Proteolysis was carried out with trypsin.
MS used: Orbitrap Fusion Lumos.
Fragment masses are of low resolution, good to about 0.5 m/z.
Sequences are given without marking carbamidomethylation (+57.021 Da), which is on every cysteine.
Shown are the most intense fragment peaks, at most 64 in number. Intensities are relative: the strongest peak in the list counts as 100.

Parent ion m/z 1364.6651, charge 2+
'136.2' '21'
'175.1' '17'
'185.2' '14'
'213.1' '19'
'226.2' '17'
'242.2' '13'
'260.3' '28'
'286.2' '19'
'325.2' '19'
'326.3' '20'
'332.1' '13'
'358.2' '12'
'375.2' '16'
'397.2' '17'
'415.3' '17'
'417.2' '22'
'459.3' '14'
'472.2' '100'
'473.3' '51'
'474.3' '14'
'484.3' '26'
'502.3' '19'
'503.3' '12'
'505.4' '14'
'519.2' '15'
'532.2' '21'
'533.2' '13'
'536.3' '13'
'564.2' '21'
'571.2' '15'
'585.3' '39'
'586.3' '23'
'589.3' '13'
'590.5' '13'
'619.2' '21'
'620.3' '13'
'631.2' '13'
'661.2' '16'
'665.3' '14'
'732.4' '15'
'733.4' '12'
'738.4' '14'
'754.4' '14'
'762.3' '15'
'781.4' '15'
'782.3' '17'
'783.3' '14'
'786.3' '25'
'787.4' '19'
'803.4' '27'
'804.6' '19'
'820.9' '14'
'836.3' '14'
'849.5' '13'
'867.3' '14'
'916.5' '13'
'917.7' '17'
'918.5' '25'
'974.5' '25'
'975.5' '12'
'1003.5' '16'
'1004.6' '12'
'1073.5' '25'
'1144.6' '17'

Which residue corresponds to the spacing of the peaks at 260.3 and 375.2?
For a gap of 114.9, the match is aspartate (D), with residue mass 115.0.

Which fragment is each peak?
ion	m/z
y_2	260.3
y_3	375.2
y_4	472.2
y_5	585.3
y_6	732.4
y_7	803.4
y_8	916.5
b_5	502.3
b_6	665.3
b_8	867.3
y_2-H2O	242.2
y_3-NH3	358.2
b_7-H2O	762.3
y_9 or b_10-H2O	1003.5

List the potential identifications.
TDIGDYDSPGFDDLTLSLAFLPDIK
Posterior probability: 0.99
Could also be: none close

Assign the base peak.
m/z 472.2 is assigned as y_4, that is, the last 4 residues (PDIK), charge 1+.

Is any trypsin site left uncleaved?
None present.